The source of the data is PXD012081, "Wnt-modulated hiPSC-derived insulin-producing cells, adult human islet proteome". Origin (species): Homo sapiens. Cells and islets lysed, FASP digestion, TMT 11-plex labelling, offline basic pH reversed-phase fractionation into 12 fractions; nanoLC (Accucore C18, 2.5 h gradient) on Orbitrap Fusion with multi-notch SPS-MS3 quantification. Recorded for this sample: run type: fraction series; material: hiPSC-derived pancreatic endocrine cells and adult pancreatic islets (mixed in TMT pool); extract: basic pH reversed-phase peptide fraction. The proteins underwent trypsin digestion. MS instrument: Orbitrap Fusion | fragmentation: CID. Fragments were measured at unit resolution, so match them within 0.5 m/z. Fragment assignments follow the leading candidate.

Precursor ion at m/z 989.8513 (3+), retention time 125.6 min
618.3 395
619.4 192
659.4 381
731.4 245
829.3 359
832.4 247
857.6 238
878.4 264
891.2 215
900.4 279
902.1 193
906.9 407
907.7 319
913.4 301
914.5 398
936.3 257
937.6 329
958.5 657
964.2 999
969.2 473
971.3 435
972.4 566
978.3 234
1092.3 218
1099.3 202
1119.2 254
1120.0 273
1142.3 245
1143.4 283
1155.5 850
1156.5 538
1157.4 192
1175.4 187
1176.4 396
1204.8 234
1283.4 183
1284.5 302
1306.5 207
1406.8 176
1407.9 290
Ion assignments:
- b16^2+, 964.2
- y9 or y19^2+, 1155.5
- b14^2+, 906.9
- y4, 618.3
- b4, 659.4
- y15^2+, 913.4
- b6, 900.4
- y6, 878.4
- b18^2+, 1119.2
- y5, 731.4
- b8, 1142.3
- y16^2+, 978.3
- y4 isotope, 619.4
- b19^2+, 1175.4
- y10, 1283.4
Proposed sequence: (+229.16)-SNLDLQLEYGQGHQGGYFLGANK(+229.16) (confidence 90%)
Modifications: a TMT 6/10/11-plex tag on the N-terminus and a TMT 6/10/11-plex tag on K23; Chemical formula: C127[13C]8H205N33[15N]2O40; Share of listed intensity explained: 40%; Protein's organism: Homo sapiens; Stretches of unproven order: S1-D4, L5-Q6, Y9-H13, G20-K23